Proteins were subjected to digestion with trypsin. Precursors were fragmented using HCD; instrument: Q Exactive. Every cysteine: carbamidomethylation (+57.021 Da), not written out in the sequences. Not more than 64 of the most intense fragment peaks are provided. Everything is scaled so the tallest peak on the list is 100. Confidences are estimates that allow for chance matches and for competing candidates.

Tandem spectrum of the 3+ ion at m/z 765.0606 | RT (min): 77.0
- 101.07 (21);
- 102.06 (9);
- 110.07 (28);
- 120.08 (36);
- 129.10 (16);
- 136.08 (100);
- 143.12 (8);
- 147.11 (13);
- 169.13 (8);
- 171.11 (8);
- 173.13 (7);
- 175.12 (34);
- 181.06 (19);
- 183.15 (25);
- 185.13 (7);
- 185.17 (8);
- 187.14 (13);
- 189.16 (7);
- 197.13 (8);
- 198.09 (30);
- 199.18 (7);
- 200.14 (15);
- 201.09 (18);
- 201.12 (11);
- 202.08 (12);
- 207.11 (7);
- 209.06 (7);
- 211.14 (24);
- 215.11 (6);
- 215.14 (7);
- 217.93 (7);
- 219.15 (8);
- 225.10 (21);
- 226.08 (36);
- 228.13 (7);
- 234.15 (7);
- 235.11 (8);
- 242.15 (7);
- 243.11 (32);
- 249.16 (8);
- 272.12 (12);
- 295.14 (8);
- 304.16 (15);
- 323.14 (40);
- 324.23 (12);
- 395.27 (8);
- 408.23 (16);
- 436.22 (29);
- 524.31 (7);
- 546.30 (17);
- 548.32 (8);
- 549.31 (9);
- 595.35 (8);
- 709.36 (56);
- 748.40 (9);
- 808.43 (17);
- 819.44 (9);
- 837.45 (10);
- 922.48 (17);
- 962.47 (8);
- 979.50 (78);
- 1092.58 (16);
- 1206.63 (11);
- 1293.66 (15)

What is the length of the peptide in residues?
19 residues long.

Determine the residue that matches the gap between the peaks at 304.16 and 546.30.
Difference 242.14, in line with lysine (K) with a diglycine remnant of ubiquitin (residue mass 242.14).

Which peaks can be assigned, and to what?
- y1, 175.12
- y2, 304.16
- y3, 546.30
- y4, 709.36
- y5, 808.43
- y6, 922.48
- y7, 979.50
- y8, 1092.58
- y9, 1206.63
- y10, 1293.66
- b2, 243.11
- b8, 837.45
- y7-NH3, 962.47
- b2-H2O, 225.10
- b2-NH3, 226.08
- b3-NH3, 323.14
- b4-NH3, 436.22
- b5-H2O, 548.32
- b5-NH3, 549.31
- b7-H2O, 748.40
- b8-H2O, 819.44
- a1, 101.07
- a2, 215.11
- int LG-CO, 143.12
- int LG, 171.11
- int PL-CO, 183.15
- int LA, 185.13
- int NL-CO, 200.14
- int AE, 201.09
- int SN, 202.08
- int AY-CO, 207.11
- int PL, 211.14
- int NL, 228.13
- int AY, 235.11
- int AEA, 272.12
- int PLL, 324.23
- int PLLA, 395.27
- int PLLAE, 524.31
- int PLLAEA, 595.35
- imm E, 102.06
- imm Y, 136.08

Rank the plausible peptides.
1. QNPLLAEAYSNLGNVYK[+114.0429]ER (high)

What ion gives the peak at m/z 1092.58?
The peak at m/z 1092.58 is y8: the last 8 residues (LGNVYKER), charge 1+.

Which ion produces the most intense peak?
At m/z 136.08 the ion is imm Y, which denotes the immonium ion of tyrosine.

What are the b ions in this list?
b2 and b8.

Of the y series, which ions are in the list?
y1, y2, y3, y4, y5, y6, y7, y8, y9 and y10.